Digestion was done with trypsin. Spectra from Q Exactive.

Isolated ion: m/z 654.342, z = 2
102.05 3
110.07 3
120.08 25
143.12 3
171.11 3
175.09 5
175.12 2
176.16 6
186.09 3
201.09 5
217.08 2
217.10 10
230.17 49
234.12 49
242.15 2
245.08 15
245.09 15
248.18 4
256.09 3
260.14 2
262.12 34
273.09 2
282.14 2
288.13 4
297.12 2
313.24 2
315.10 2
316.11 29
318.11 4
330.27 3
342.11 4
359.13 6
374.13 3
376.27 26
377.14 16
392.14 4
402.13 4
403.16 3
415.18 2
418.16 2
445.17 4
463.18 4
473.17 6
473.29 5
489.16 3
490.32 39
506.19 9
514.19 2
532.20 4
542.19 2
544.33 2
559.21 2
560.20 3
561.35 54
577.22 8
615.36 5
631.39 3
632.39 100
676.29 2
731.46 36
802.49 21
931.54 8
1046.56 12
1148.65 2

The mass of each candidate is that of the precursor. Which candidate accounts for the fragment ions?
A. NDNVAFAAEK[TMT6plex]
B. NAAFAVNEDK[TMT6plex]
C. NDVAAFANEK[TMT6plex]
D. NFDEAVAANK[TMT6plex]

Option: D; peptide: NFDEAVAANK[TMT6plex]. Totals of matched b and y ions: 1 for A, 2 for B, 1 for C and 13 for D.

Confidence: confident
Matched peaks: 632.39 y4, 561.35 y3, 234.12 a2, 230.17 cleaved tag, 490.32 y2, 731.46 y5, 262.12 b2, 316.11 int DEA, 376.27 y1, 120.08 imm F, 802.49 y6, 377.14 b3, 245.08 int DE, 245.09 b2-NH3, 1046.56 y8, 506.19 b4, 577.22 b5, 931.54 y7, 359.13 b3-H2O, 473.29 y2-NH3, 201.09 int EA, 615.36 y4-NH3, 463.18 int FDEA, 392.14 int FDE, 171.11 int AV, 489.16 b4-NH3, 560.20 b5-NH3, 102.05 imm E, 186.09 int AN, 143.12 int AV-CO, 374.13 int FDE-H2O, 544.33 y3-NH3, 217.08 int DE-CO, 415.18 int DEAV, 676.29 b6, 559.21 b5-H2O, 242.15 int AVA